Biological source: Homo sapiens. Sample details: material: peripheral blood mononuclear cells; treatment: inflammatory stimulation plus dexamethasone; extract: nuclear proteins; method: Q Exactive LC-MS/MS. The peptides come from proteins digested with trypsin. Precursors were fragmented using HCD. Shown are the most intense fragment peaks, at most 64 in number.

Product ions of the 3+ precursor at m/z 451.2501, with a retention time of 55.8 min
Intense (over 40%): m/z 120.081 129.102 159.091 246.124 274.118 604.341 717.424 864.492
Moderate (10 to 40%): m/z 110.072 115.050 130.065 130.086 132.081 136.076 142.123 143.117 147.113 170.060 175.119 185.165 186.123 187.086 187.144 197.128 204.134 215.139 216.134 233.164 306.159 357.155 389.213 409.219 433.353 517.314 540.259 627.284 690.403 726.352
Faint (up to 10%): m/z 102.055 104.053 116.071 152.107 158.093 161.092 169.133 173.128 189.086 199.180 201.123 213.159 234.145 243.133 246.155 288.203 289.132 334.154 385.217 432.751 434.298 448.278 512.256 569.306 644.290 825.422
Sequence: ITSWFLSKGQGK
Estimated confidence: very strong, 99%
Modifications: none; Formula: C63H98N16O17; Theoretical neutral mass: 1350.7296 Da; Bonds covered: 8 of 11; Source protein: Phosphatidylinositol 3,4,5-trisphosphate 5-phosphatase 1 (INPP5D, Q92835); Species: Homo sapiens; Neutral mass: 1350.728 Da; Residues whose order the peaks leave open: I1-T2, S3-W4, G9-Q10
Peak identities: imm W (159.09) | y1-H2O (129.10) | imm F (120.08) | y6 (604.34) | y8 (864.49) | y7 (717.42) | a2 (187.14) | y4 (389.21) | b2 (215.14) | y1 (147.11) | y5 (517.31) | y1-NH3 (130.09) | y2 (204.13) | b2-H2O (197.13) | y2-H2O (186.12) | y10++ (569.31) | y8++ (432.75)